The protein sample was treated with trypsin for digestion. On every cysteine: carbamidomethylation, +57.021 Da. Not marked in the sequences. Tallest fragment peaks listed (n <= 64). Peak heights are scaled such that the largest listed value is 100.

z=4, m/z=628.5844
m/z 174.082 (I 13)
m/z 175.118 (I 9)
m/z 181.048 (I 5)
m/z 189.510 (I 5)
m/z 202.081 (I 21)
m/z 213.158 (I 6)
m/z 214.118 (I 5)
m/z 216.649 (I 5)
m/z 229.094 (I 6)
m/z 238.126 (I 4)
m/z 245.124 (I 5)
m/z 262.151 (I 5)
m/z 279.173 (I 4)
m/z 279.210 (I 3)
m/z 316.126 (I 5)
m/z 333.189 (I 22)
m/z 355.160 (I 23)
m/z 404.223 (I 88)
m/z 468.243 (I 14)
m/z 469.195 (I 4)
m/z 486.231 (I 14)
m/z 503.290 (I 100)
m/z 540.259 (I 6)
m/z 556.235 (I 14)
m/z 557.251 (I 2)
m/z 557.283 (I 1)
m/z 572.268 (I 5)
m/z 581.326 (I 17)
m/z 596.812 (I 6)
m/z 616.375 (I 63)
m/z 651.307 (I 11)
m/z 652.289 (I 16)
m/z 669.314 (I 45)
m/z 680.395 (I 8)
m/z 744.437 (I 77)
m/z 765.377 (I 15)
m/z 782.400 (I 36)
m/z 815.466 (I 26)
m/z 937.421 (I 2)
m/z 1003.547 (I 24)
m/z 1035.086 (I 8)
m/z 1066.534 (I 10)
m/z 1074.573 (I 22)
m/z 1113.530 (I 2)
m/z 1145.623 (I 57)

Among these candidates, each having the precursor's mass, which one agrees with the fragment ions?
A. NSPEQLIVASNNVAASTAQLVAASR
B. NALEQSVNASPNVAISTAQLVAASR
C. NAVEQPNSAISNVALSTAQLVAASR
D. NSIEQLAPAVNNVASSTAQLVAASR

Option A.

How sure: high, 99%
Fragment matches: 503.290 [y5], 404.223 [y4], 744.437 [y7], 616.375 [y6], 1145.623 [y12], 669.314 [b6], 782.400 [b7], 815.466 [y8], 1003.547 [y10], 355.160 [int PEQ], 333.189 [y3], 202.081 [b2], 581.326 [int PEQLI], 652.289 [b6-NH3], 765.377 [b7-NH3], 556.235 [b5], 468.243 [int PEQL], 651.307 [b6-H2O], 175.118 [y1], 680.395 [int PEQLIV], 213.158 [int IV], 229.094 [int NN], 245.124 [y2-NH3], 262.151 [y2], 316.126 [int SNN], 214.118 [int NV]